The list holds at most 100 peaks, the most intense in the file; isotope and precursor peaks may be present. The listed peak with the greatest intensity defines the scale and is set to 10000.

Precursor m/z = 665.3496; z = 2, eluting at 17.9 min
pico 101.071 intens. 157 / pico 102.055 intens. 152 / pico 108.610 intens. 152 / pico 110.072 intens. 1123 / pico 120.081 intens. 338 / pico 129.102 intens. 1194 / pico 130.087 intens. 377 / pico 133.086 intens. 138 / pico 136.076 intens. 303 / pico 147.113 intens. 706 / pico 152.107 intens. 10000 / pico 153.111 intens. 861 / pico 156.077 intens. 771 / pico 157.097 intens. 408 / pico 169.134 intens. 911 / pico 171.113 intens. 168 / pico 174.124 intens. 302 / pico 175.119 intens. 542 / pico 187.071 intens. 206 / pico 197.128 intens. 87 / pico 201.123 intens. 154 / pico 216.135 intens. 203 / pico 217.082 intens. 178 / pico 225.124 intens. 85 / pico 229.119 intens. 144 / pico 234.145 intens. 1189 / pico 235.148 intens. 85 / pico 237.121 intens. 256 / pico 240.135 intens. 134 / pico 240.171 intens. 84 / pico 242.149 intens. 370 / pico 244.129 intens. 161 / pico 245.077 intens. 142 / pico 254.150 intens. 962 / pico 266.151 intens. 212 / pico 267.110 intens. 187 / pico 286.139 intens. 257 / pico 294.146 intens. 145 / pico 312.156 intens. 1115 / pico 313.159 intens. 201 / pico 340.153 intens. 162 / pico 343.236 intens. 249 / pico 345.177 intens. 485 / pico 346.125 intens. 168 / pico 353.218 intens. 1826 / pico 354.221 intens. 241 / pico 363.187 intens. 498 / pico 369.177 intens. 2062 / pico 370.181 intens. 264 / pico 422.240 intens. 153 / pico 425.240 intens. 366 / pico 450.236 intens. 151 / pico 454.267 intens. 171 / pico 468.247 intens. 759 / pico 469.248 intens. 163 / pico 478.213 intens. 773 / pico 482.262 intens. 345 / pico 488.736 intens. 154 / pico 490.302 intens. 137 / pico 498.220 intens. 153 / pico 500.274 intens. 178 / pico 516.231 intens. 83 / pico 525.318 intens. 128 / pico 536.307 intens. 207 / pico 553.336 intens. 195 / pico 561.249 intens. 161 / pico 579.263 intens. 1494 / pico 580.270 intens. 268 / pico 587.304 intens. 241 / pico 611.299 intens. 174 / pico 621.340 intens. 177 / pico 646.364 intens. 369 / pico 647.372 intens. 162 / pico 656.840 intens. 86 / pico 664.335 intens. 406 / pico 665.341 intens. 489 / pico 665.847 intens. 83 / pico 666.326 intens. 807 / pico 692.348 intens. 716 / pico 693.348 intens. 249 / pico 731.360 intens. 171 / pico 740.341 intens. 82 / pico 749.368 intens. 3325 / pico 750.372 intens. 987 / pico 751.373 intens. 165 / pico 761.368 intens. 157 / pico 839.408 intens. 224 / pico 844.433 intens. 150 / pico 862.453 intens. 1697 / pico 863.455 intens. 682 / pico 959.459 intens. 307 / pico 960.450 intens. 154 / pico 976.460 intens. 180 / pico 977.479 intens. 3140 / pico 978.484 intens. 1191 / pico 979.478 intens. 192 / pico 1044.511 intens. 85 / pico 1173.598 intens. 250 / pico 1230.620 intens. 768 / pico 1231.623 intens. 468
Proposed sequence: VGK[+68.0262]DLGLTDESK [confident, 99%]
Modified residues: crotonylation on K3; Calculated mass: 1328.6824 Da; Precursor mass error: +1.7 ppm; Bonds covered: 11 of 11; Protein match: Aspartate--tRNA ligase (aspS, Q8XCI7); Protein positions: 413-424; Taxon: Escherichia coli; Order taken from the database: none
Fragment annotation:
  102.055 imm E
  129.102 a2
  130.087 y1-17
  147.113 y1
  157.097 b2
  171.113 internal LG
  201.123 internal DL-28
  216.135 y2-18
  217.082 internal TD
  229.119 internal DL
  234.145 y2
  235.148 y2+i
  245.077 internal DE
  254.150 internal GK[+68.0262]
  286.139 internal DLG
  312.156 internal K[+68.0262]D
  313.159 internal K[+68.0262]D+i
  345.177 y3-18
  346.125 internal TDE
  353.218 b3
  354.221 b3+i
  363.187 y3
  369.177 internal GK[+68.0262]D
  370.181 internal GK[+68.0262]D+i
  425.240 internal K[+68.0262]DL
  450.236 b4-18
  468.247 b4
  469.248 b4+i
  478.213 y4
  482.262 internal GK[+68.0262]DL
  561.249 y5-18
  579.263 y5
  580.270 y5+i
  587.304 y10(2+)
  656.840 precursor-17(2+)
  692.348 y6
  693.348 y6+i
  731.360 y7-18
  749.368 y7
  750.372 y7+i
  751.373 y7+2i
  844.433 y8-18
  862.453 y8
  863.455 y8+i
  959.459 y9-18
  960.450 y9-17
  977.479 y9
  978.484 y9+i
  979.478 y9+2i
  1173.598 y10
  1230.620 y11
  1231.623 y11+i

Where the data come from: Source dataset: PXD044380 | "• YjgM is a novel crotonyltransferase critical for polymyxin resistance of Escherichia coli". Organism of origin: Escherichia coli. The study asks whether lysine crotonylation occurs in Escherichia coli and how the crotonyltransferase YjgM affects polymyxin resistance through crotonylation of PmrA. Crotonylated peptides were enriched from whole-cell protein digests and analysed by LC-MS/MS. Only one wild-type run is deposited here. Sample conditions: material: whole-cell protein; genotype: wild type; extract: crotonyl-lysine peptide enrichment. The proteins were cleaved with trypsin. Spectra were recorded on Q Exactive using HCD fragmentation.